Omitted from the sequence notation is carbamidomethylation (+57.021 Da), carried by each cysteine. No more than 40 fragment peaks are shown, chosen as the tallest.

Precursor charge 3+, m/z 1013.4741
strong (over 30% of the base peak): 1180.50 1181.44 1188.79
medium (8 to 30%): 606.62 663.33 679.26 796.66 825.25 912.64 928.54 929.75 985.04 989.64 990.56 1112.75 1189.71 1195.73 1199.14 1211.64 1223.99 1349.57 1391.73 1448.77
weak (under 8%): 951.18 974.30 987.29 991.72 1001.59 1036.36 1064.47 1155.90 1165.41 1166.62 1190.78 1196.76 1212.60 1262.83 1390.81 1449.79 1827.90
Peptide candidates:
#1 GLP(+15.99)GPPGAPGP(+15.99)QGFQGPPGEPGEP(+15.99)GGSGPMGPR (very low, 10%)
#2 GLP(+15.99)GPPGAPGP(+15.99)QGFQGPPGEP(+15.99)GEPGGSGPMGPR (very low, 10%)
#3 GLP(+15.99)GPPGAP(+15.99)GPQGFQGPPGEPGEPGGSGPMGP(+15.99)R (very low, 5%)
#4 GLP(+15.99)GPP(+15.99)GAPGPQGFQGPPGEPGEPGGSGPMGP(+15.99)R (very low, 5%)
#5 something else (medium, 70%)
Assignments for the leading candidate:
606.62,y13^2
663.33,b8
796.66,y17^2
825.25,y18^2
912.64,b11-H2O
928.54,y10
1112.75,b24^2
1188.79,y25^2
1211.64,y13
1212.60,y13 iso1
1223.99,y26^2
1262.83,b14
1349.57,y29^2
1390.81,b15
1827.90,b20

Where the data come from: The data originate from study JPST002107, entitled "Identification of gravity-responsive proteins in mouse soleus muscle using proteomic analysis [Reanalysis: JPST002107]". The sample originates from Mus musculus. Sample conditions: strain: C57BL/6J; material: soleus muscle; treatment: hypergravity. Enzyme used for proteolysis: trypsin. The experiment used LTQ Orbitrap Elite as its mass spectrometer. MS2 resolution: low (0.5 m/z tolerance).